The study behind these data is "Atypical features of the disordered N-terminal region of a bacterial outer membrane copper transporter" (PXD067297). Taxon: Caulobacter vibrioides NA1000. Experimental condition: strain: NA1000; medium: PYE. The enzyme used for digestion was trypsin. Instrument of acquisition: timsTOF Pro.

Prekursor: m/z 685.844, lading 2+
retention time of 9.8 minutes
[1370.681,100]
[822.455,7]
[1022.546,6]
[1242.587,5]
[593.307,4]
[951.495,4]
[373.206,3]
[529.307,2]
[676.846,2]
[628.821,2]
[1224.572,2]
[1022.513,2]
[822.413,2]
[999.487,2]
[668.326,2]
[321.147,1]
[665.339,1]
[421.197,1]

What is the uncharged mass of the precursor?
1369.673 Da [(m/z − 1.00728) × 2].

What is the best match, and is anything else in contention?
GGAYAEHGVRPEK (prob. 99%)

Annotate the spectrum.
y3 = 373.206 | y4 = 529.307 | y10^2+ = 593.307 | y11^2+ = 628.821 | y7 = 822.455 | y8 = 951.495 | b12 = 1224.572 | parent = 1370.681

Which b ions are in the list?
b12.

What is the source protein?
Homoserine O-acetyltransferase (metXA, B8GZZ0), residues 207 to 219.